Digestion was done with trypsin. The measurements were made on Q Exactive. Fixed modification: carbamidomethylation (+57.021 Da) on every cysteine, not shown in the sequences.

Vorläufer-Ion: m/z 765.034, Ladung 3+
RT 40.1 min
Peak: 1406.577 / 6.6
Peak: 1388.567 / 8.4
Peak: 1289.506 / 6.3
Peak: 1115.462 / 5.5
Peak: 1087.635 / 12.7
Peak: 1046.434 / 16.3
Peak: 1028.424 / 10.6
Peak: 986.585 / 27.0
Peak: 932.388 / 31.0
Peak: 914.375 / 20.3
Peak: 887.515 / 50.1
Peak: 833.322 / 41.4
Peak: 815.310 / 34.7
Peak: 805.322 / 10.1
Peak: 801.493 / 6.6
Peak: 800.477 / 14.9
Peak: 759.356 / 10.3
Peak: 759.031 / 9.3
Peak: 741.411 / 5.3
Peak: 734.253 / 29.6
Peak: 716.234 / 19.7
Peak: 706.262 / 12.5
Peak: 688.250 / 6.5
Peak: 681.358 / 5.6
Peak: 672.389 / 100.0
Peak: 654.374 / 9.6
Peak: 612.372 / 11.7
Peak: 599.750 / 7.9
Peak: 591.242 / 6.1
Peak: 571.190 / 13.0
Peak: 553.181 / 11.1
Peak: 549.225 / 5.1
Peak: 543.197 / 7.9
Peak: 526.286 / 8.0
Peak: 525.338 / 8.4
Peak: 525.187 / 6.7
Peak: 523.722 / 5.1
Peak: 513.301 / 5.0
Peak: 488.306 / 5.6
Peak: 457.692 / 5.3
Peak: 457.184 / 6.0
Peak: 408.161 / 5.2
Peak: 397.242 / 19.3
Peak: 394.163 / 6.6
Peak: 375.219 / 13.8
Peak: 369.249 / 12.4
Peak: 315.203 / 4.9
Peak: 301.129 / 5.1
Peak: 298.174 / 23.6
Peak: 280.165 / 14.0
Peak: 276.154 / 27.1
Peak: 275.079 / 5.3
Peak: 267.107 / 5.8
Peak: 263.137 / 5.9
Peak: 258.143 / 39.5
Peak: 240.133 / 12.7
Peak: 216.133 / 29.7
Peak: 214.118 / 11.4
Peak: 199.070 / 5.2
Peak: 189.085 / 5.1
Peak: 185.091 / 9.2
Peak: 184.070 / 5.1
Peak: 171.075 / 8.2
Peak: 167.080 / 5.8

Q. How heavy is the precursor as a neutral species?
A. 2292.080 Da; that is (m/z − 1.00728) times 3.

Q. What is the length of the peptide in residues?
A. 20 residues.

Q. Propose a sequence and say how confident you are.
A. ESGCHYVVNCTVSKPSLVEK
Match probability: 99%

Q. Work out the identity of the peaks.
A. 167.080 PS-18 internal | 185.091 PS internal | 189.085 a2 | 199.070 b2-18 | 214.118 VN internal | 216.133 SK internal | 258.143 y2-18 | 263.137 YV internal | 275.079 NC internal | 276.154 y2 | 280.165 PSL-18 internal | 298.174 PSL internal | 301.129 HY internal | 315.203 VSK internal | 375.219 y3 | 397.242 PSLV internal | 408.161 b7-18(2+) | 457.692 b8-18(2+) | 488.306 y4 | 523.722 b9(2+) | 526.286 PSLVE internal | 543.197 a5 | 553.181 b5-18 | 571.190 b5 | 654.374 y6-18 | 672.389 y6 | 681.358 y12(2+) | 706.262 a6 | 734.253 b6 | 759.031 parent-18(3+) | 759.356 parent-17(3+) | 800.477 y7 | 805.322 a7 | 815.310 b7-18 | 833.322 b7 | 887.515 y8 | 914.375 b8-18 | 932.388 b8 | 986.585 y9 | 1028.424 b9-18 | 1046.434 b9 | 1087.635 y10 | 1289.506 b11-18 | 1388.567 b12-18 | 1406.577 b12